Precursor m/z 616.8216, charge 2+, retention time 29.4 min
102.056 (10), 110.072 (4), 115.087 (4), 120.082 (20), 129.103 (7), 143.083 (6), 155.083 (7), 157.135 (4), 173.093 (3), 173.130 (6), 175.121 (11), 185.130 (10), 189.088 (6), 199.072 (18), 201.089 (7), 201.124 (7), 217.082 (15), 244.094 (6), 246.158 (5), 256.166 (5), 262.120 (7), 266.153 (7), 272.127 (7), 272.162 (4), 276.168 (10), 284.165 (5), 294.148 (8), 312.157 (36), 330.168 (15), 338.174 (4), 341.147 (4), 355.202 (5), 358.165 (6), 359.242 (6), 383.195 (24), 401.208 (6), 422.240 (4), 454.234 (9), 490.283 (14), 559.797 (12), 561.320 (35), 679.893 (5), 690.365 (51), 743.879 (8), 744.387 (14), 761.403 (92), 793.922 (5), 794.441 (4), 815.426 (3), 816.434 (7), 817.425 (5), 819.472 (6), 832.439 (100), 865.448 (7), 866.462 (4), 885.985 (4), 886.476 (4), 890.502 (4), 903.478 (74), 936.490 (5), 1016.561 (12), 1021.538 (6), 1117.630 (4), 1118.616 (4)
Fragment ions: y1 +R at 175.121, y2 +A at 246.158, y3 +L at 359.242, y4 +M at 490.283, y5 +A at 561.320, y6 +E at 690.365, y7 +A at 761.403, y8 +A at 832.439, y9 +A at 903.478, y10 +L at 1016.561, b2 +ES at 217.082, b3 +L at 330.168, b4 +A at 401.208, b2-H2O at 199.072, b3-H2O at 312.157, b4-H2O at 383.195, b5-H2O at 454.234, a1 at 102.056, a2 at 189.088, int AA-CO at 115.087, int AA at 143.083, int LA-CO at 157.135, int AE-CO at 173.093, int SL-CO at 173.130, int LA at 185.130, int AE at 201.089, int SL at 201.124, int LAA at 256.166, int AAE at 272.127, int SLA at 272.162
Rank 1: ESLAAAEAMLAR (confident)
Mods: none | Monoisotopic mass: 1231.6231 Da | Mass error: +4.5 ppm | Intensity explained: 74% | Bond coverage: 10 of 11 | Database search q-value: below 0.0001 | Order not fixed by the main ion series: E1-S2

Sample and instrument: Recorded for this sample: material: cells; genotype: wild type; treatment: electron donor: ethanol; dose: 20 mM; medium: sulfate basal medium with cobalt and vitamin B12; time: mid-exponential phase. Peptides were produced with trypsin as the protease. The mass spectrometer used was Orbitrap Exploris 480, with HCD as the fragmentation method.